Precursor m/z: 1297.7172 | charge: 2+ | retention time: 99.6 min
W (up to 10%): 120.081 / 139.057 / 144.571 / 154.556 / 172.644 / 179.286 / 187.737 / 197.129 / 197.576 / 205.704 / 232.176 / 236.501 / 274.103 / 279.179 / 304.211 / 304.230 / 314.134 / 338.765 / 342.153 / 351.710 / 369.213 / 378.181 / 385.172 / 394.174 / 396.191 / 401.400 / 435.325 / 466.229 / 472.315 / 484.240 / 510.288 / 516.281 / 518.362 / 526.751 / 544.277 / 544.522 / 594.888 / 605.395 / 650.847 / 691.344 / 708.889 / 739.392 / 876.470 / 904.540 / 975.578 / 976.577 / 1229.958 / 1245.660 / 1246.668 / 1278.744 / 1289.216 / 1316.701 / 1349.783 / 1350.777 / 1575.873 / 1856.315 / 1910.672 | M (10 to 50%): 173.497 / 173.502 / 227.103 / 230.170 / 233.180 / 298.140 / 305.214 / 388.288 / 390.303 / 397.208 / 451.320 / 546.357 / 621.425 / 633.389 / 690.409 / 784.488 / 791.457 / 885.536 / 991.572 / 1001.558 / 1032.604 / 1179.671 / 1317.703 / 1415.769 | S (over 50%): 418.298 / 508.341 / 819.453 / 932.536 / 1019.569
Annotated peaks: 451.32 [y1 +K[+304.2071]], 508.34 [y2 +G], 621.43 [y3 +L], 784.49 [y4 +Y], 885.54 [y5 +T], 1032.60 [y6 +F], 1179.67 [y7 +F], 1278.74 [y8 +V], 1349.78 [y9 +A], 1575.87 [y11 +PE], 418.30 [b1 +[+304.2071]-L], 546.36 [b2 +Q], 633.39 [b3 +S], 690.41 [b4 +G], 819.45 [b5 +E], 932.54 [b6 +L], 1019.57 [b7 +S], 1245.66 [b9 +PE], 1316.70 [b10 +A], 1415.77 [b11 +V], 1001.56 [b7-H2O], 390.30 [a1], 518.36 [a2], 605.40 [a3], 791.46 [a5], 904.54 [a6], 991.57 [a7], 1289.22 [parent-NH3^2], 227.10 [int. PE], 274.10 [int. SGE], 298.14 [int. PEA], 314.13 [int. SPE], 378.18 [int. FFT-H2O], 385.17 [int. SPEA], 396.19 [int. FFT], 397.21 [int. PEAV], 544.28 [int. PEAVF], 691.34 [int. PEAVFF], 120.08 [F immonium], 305.21 [tag ion], 1246.67 [b9 isotope], 1317.70 [b10 isotope], 1350.78 [y9 isotope]
Top candidate: [+304.2071]-LQSGELSPEAVFFTYLGK[+304.2071]
Chance of being right: 0.99
Modified residues: a TMTpro tag on the N-terminus and a TMTpro tag on K18
Elemental formula: C109[13C]14H190N22[15N]4O34
Monoisotopic mass: 2593.4289 Da
Mass error: -3.5 ppm
Matched intensity: 79%
Neutral mass: 2593.420 Da

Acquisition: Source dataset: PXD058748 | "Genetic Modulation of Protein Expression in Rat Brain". The sample material stems from Rattus norvegicus. Recorded for this sample: material: whole brain. Cleaved with trypsin. Recorded with HCD fragmentation (instrument: Orbitrap Fusion).